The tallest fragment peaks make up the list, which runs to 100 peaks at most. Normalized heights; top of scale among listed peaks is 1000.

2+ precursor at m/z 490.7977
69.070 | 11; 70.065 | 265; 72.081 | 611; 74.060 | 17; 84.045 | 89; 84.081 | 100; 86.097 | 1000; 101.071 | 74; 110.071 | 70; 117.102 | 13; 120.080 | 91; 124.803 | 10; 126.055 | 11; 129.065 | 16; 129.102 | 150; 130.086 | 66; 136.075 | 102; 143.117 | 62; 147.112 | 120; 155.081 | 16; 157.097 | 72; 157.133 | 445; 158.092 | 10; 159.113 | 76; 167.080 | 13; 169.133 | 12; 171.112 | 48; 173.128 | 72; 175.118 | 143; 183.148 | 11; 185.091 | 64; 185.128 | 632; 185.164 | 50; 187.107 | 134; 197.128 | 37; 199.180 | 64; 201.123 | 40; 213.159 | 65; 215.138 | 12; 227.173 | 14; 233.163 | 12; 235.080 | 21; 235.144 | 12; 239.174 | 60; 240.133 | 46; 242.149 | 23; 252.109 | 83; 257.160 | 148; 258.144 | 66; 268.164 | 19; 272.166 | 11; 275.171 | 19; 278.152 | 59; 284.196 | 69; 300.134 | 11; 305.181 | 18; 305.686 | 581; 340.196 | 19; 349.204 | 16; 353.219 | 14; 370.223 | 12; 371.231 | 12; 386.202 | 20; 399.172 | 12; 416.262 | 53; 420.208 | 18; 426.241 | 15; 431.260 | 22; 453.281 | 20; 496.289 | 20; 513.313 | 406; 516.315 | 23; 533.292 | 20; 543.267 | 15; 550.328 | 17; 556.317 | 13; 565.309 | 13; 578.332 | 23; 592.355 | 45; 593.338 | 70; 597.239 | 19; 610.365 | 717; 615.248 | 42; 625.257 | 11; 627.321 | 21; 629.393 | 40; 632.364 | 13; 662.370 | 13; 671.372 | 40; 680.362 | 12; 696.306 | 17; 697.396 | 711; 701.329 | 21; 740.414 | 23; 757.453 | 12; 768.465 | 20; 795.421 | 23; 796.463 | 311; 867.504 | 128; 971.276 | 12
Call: LAVSPPGLAR (high)
Mods: none; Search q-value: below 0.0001; Precursor neutral mass: 979.581 Da; Residues whose order the peaks leave open: G7-A9
Ions assigned: Imm-P 70.065; Imm-V 72.081; Imm-L/I 86.097; internal AV-CO 143.117; internal PG 155.081; internal SP-CO 157.097; a2 157.133; y1-NH3 158.092; internal VS-CO 159.113; internal SP-H2O 167.080; internal AV 171.112; y1 175.118; internal SP 185.091; b2 185.128; internal VS 187.107; internal AVS-H2O 240.133; internal GLA 242.149; y5²⁺ 257.160; internal AVS 258.144; internal PGL 268.164; b3 284.196; y6²⁺ 305.686; y7-H2O²⁺ 340.196; y7²⁺ 349.204; b4-H2O 353.219; b4 371.231; y4 416.262; y5-NH3 496.289; y5 513.313; y6-NH3 593.338; y6 610.365; y7 697.396; y8 796.463; y9 867.504

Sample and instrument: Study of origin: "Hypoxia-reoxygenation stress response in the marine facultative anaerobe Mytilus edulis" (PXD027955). The analysed material came from Mytilus edulis. The sample: material: digestive gland mitochondria; extract: phosphoprotein enrichment; treatment: normoxic control. The proteins were cleaved with trypsin. MS instrument: Q Exactive.